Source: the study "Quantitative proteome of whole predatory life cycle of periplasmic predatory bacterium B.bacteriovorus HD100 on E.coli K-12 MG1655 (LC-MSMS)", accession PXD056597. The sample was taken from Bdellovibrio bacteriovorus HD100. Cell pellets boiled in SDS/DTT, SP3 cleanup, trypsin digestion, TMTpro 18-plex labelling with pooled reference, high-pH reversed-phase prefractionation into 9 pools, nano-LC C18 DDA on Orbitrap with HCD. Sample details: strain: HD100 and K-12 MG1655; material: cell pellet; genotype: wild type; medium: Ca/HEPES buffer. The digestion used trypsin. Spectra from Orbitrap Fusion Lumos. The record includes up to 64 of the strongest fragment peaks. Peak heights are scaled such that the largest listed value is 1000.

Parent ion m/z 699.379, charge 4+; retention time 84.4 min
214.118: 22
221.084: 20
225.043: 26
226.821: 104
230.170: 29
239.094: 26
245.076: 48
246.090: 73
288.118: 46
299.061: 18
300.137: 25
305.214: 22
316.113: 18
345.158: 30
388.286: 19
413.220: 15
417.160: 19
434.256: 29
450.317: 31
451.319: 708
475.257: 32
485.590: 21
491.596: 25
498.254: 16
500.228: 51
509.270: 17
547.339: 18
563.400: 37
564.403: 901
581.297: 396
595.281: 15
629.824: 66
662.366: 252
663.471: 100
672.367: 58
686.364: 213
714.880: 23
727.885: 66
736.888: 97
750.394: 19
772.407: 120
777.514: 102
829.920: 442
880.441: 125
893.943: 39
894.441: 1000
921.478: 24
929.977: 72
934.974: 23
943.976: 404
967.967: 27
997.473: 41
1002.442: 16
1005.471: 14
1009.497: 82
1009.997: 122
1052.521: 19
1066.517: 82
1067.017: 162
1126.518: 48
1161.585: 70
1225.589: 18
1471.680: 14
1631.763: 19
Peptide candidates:
  [TMTpro]-EIDMRPDPITADEVMNVIK[TMTpro]	99%
Mods: a TMTpro tag on the N-terminus and a TMTpro tag on K19; Formula: C109[13C]14H206N26[15N]4O38S2; Theoretical neutral mass: 2793.4902 Da; Matched intensity: 85%; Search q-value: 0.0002; Source protein: Glutamyl-tRNA amidotransferase (Bd0240, Q6MR59); Residues: 37-55; Observed mass: 2793.487 Da; Order not fixed by the main ion series: M4-R5, P6-D7
Ion assignments:
451.319 → y1 +K[TMTpro]
564.403 → y2 +I
663.471 → y3 +V
777.514 → y4 +N
434.256 → b1 +[TMTpro]-E
547.339 → b2 +I
662.366 → b3 +D
475.257 → b5^2+ +MR
1161.585 → b7 +PD
581.297 → b7^2+
629.824 → b8^2+ +P
686.364 → b9^2+ +I
736.888 → b10^2+ +T
772.407 → b11^2+ +A
829.920 → b12^2+ +D
894.441 → b13^2+ +E
943.976 → b14^2+ +V
1009.497 → b15^2+ +M
1066.517 → b16^2+ +N
727.885 → b10-H2O^2+
934.974 → b14-H2O^2+
214.118 → internal-NV
245.076 → internal-DE
246.090 → internal-MN
288.118 → internal-TAD
316.113 → internal-ADE
345.158 → internal-VMN
417.160 → internal-TADE
498.254 → internal-PITAD
500.228 → internal-DMRP
305.214 → intact tag
1009.997 → b15^2+ isotope
1067.017 → b16^2+ isotope